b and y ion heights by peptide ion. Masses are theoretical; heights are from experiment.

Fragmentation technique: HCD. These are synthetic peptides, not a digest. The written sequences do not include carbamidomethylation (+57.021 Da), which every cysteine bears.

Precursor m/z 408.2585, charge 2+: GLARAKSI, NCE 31
- 132.102 (3200) y(1),
- 171.113 (2300) b(2),
- 219.134 (4299) y(2),
- 242.150 (300) b(3),
- 299.195 (400) b(6)++,
- 323.206 (300) y(6)++,
- 342.711 (4899) b(7)++,
- 379.748 (500) y(7)++,
- 398.251 (1899) b(4),
- 469.288 (900) b(5),
- 574.367 (900) y(5),
- 597.383 (9999) b(6),
- 645.404 (7797) y(6),
- 684.415 (1600) b(7)

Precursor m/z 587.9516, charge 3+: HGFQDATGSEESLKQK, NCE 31
- 147.113 (2121) y(1),
- 195.088 (2727) b(2),
- 235.611 (606) b(4)++,
- 275.171 (1817) y(2),
- 293.124 (2121) b(5)++,
- 302.195 (606) y(5)++,
- 328.643 (1212) b(6)++,
- 342.156 (1515) b(3),
- 366.716 (606) y(6)++,
- 379.167 (2727) b(7)++,
- 403.266 (2424) y(3),
- 407.678 (303) b(8)++,
- 431.237 (909) y(7)++,
- 451.194 (606) b(9)++,
- 470.215 (2121) b(4),
- 474.753 (2727) y(8)++,
- 503.264 (3940) y(9)++,
- 516.350 (1515) y(4),
- 553.788 (2121) y(10)++,
- 585.242 (9999) b(5),
- 589.307 (909) y(11)++,
- 603.382 (4545) y(5),
- 646.820 (606) y(12)++,
- 656.279 (7270) b(6),
- 710.849 (303) y(13)++,
- 732.425 (4545) y(6),
- 757.326 (2121) b(7),
- 784.384 (1212) y(14)++,
- 808.371 (909) b(15)++,
- 812.894 (2121) y(15)++,
- 814.348 (2727) b(8),
- 861.468 (2727) y(7),
- 901.380 (1212) b(9),
- 948.500 (1817) y(8),
- 1005.521 (4545) y(9),
- 1030.422 (1212) b(10),
- 1106.569 (1817) y(10),
- 1159.465 (303) b(11),
- 1359.581 (303) b(13)

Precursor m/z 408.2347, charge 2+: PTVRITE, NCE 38
- 148.060 (600) y(1),
- 199.108 (500) b(2),
- 227.642 (800) b(4)++,
- 249.108 (700) y(2),
- 362.192 (200) y(3),
- 454.277 (900) b(4),
- 518.293 (800) y(4),
- 617.362 (3200) y(5),
- 718.409 (9999) y(6)

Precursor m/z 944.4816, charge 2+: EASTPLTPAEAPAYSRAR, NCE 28
- 175.119 (1899) y(1),
- 201.087 (900) b(2),
- 246.156 (600) y(2),
- 288.119 (400) b(3),
- 389.167 (800) b(4),
- 489.289 (500) y(4),
- 594.810 (3100) y(11)++,
- 599.304 (500) b(6),
- 645.333 (1899) y(12)++,
- 700.351 (700) b(7),
- 750.402 (9999) y(14)++,
- 800.926 (1400) y(15)++,
- 820.442 (2099) y(7),
- 844.442 (1800) y(16)++,
- 879.960 (5800) y(17)++,
- 891.480 (3899) y(8),
- 997.484 (600) b(10),
- 1020.522 (700) y(9),
- 1188.612 (6298) y(11),
- 1289.660 (1100) y(12),
- 1499.797 (1200) y(14),
- 1713.844 (900) b(17)

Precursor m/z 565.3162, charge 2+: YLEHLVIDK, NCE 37
- 147.113 (6401) y(1),
- 262.140 (9999) y(2),
- 277.155 (3798) b(2),
- 328.674 (100) b(5)++,
- 362.721 (4099) y(6)++,
- 375.224 (4099) y(3),
- 378.208 (800) b(6)++,
- 406.197 (400) b(3),
- 427.243 (800) y(7)++,
- 474.292 (4199) y(4),
- 483.785 (1500) y(8)++,
- 543.256 (2600) b(4),
- 587.376 (2800) y(5),
- 656.340 (3300) b(5),
- 724.435 (2300) y(6),
- 755.409 (1899) b(6),
- 853.478 (2400) y(7),
- 868.493 (200) b(7),
- 966.562 (700) y(8),
- 983.520 (200) b(8)

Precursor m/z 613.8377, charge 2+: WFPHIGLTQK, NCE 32
- 147.113 (900) y(1),
- 275.171 (300) y(2),
- 334.155 (1200) b(2),
- 376.219 (600) y(3),
- 398.737 (3501) y(7)++,
- 447.264 (9999) y(8)++,
- 489.303 (200) y(4),
- 520.798 (800) y(9)++,
- 546.325 (2600) y(5),
- 568.267 (200) b(4),
- 659.409 (3200) y(6),
- 681.351 (100) b(5),
- 738.372 (100) b(6),
- 796.468 (1300) y(7),
- 893.520 (7099) y(8),
- 1040.589 (200) y(9)

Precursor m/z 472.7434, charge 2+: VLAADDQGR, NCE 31
- 175.119 (400) y(1),
- 213.160 (2700) b(2),
- 232.140 (200) y(2),
- 284.197 (600) b(3),
- 360.199 (1500) y(3),
- 366.667 (100) y(7)++,
- 423.209 (100) y(8)++,
- 475.226 (1100) y(4),
- 590.253 (1700) y(5),
- 661.290 (2800) y(6),
- 732.327 (9999) y(7),
- 845.411 (1100) y(8)

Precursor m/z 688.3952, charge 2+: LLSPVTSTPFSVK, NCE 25
- 147.113 (300) y(1),
- 227.175 (2900) b(2),
- 314.207 (1999) b(3),
- 333.213 (200) y(3),
- 483.269 (200) y(9)++,
- 510.329 (200) b(5),
- 531.795 (9999) y(10)++,
- 575.311 (9398) y(11)++,
- 577.334 (900) y(5),
- 611.376 (100) b(6),
- 678.382 (600) y(6),
- 765.414 (1400) y(7),
- 866.462 (3701) y(8),
- 965.530 (1000) y(9),
- 1062.583 (4099) y(10),
- 1149.615 (3601) y(11),
- 1262.699 (100) y(12)